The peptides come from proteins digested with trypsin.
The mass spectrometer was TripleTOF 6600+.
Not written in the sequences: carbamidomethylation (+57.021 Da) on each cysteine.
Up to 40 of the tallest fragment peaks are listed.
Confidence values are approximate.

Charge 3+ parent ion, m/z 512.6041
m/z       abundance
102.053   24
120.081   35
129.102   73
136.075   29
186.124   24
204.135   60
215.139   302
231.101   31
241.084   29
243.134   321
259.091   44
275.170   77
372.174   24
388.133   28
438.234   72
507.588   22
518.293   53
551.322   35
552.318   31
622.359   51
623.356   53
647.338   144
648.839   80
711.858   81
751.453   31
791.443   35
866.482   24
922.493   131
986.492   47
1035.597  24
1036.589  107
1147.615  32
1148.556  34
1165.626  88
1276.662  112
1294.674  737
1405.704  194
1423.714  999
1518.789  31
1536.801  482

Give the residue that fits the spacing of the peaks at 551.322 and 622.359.
Between the peaks lies a gap of 71.037, matching alanine (A), for which the residue mass is 71.037.

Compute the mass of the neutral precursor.
Multiplying (m/z − 1.00728) by 3 gives a neutral mass of 1534.790 Da.

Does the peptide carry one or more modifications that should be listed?
The answer is no.

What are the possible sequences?
IEEELGDKAIYAGK - 0.99

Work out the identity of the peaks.
immonium E (102.053), y(1)-H2O+ (129.102), immonium Y (136.075), y(2)-H2O+ (186.124), y(2)+ (204.135), a(2)+ (215.139), b(2)+ (243.134), y(3)+ (275.170), b(3)+ (372.174), int EEE (388.133), y(4)+ (438.234), y(10)++ (518.293), y(5)+ (551.322), y(6)+ (622.359), y(12)++ (647.338), y(13)++ (711.858), y(9)+ (922.493), y(10)+ (1035.597), y(11)-NH3+ (1147.615), y(12)-NH3+ (1276.662), y(13)-NH3+ (1405.704)

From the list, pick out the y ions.
y2, y3, y4, y5, y6, y9, y10, y12 and y13.

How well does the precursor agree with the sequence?
The m/z calculates to 512.6032, so the error is +1.7 ppm.